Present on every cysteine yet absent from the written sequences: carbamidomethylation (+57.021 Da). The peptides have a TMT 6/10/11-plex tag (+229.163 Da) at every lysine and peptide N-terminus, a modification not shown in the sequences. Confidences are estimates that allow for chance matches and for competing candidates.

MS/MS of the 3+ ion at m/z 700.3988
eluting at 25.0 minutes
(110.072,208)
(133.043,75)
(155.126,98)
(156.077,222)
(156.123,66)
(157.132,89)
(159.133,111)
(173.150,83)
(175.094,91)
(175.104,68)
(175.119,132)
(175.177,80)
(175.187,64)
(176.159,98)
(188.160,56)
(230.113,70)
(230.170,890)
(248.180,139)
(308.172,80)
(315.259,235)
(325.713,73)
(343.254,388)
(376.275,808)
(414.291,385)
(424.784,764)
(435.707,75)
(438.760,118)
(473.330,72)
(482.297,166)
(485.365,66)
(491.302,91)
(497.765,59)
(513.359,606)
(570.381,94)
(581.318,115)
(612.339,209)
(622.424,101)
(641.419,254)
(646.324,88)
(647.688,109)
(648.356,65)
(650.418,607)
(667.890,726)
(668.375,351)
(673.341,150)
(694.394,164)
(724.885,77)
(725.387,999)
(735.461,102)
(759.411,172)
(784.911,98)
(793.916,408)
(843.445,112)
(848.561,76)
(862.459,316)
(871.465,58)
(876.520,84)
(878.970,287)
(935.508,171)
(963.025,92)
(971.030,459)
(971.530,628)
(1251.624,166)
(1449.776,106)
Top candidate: IAVHPEMEDKDK [99%]
Modified residues: only the fixed ones; Precursor mass error: +2.1 ppm; Cleavages seen: 9 of 11; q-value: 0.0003; Order not shown by the fragments: P5-E6, M7-E8
Fragment ions:
(110.072,208) "immonium H"
(133.043,75) "unknown"
(155.126,98) "unknown"
(156.077,222) "unknown"
(156.123,66) "unknown"
(157.132,89) "unknown"
(159.133,111) "unknown"
(173.150,83) "unknown"
(175.094,91) "unknown"
(175.104,68) "unknown"
(175.119,132) "unknown"
(175.177,80) "unknown"
(175.187,64) "unknown"
(176.159,98) "unknown"
(188.160,56) "unknown"
(230.113,70) "unknown"
(230.170,890) "intact tag"
(248.180,139) "unknown"
(308.172,80) "AVH internal"
(315.259,235) "a1+"
(325.713,73) "b4++"
(343.254,388) "b1+"
(376.275,808) "y1+"
(414.291,385) "b2+"
(424.784,764) "y3++"
(435.707,75) "unknown"
(438.760,118) "b6++"
(473.330,72) "unknown"
(482.297,166) "y4++"
(485.365,66) "a3+"
(491.302,91) "y2+"
(497.765,59) "unknown"
(513.359,606) "b3+"
(570.381,94) "unknown"
(581.318,115) "unknown"
(612.339,209) "y6++"
(622.424,101) "a4+"
(641.419,254) "unknown"
(646.324,88) "unknown"
(647.688,109) "unknown"
(648.356,65) "unknown"
(650.418,607) "b4+"
(667.890,726) "unknown"
(668.375,351) "unknown"
(673.341,150) "unknown"
(694.394,164) "precursor-H2O+++"
(724.885,77) "unknown"
(725.387,999) "y8++"
(735.461,102) "unknown"
(759.411,172) "unknown"
(784.911,98) "y9-H2O++"
(793.916,408) "y9++"
(843.445,112) "y10++"
(848.561,76) "y3+"
(862.459,316) "b11++"
(871.465,58) "unknown"
(876.520,84) "b6+"
(878.970,287) "y11++"
(935.508,171) "unknown"
(963.025,92) "unknown"
(971.030,459) "unknown"
(971.530,628) "unknown"
(1251.624,166) "b9+"
(1449.776,106) "y8+"

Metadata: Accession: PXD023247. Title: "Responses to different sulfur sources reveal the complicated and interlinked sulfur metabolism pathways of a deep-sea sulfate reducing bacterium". The sample was obtained from Oceanidesulfovibrio marinus. The sample: run type: fraction series; strain: CS1; material: cells. Protein cleavage by trypsin. How were the spectra acquired? On Q Exactive Plus, using HCD.